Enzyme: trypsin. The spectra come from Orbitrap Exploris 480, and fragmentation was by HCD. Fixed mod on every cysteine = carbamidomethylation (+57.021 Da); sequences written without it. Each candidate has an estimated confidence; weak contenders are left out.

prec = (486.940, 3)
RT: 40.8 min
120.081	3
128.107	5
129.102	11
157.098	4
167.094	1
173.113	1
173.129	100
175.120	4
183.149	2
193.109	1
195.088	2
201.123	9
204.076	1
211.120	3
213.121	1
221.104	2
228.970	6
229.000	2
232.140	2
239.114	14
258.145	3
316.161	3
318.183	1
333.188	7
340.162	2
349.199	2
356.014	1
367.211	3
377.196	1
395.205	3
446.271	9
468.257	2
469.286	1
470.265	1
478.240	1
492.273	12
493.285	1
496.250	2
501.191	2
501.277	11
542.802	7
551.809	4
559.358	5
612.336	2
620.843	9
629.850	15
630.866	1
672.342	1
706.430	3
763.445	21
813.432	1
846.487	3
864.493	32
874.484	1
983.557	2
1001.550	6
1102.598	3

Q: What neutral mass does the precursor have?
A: The neutral mass is 1457.798 Da, from (m/z − 1.00728) × 3.

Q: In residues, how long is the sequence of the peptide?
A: 14 residues long.

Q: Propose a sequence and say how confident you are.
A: SIGVTHTGFIITGR
Confidence: very high

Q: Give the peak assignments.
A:
120.081 → imm(F)
129.102 → internal GV-CO
157.098 → internal GV
173.129 → a_2
175.120 → y_1
201.123 → b_2
211.120 → internal TH-CO
221.104 → internal TH-H2O
232.140 → y_2
239.114 → internal TH
258.145 → b_3
316.161 → y_3-NH3
318.183 → internal GFI
333.188 → y_3
340.162 → internal THT
377.196 → b_8++
395.205 → internal GVTH
446.271 → y_4
492.273 → y_9-H2O++
501.277 → y_9++
542.802 → y_10-H2O++
551.809 → y_10++
559.358 → y_5
620.843 → y_12-H2O++
629.850 → y_12++
706.430 → y_6
763.445 → y_7
846.487 → y_8-H2O
864.493 → y_8
1001.550 → y_9
1102.598 → y_10

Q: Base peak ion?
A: The ion at m/z 173.129 is a_2, corresponding to the first 2 residues (SI), charge 1+, minus CO.

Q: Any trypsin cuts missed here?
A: No missed cleavages.

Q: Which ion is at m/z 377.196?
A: The ion b_8++ gives the peak at m/z 377.196; it corresponds to the first 8 residues (SIGVTHTG), charge 2+.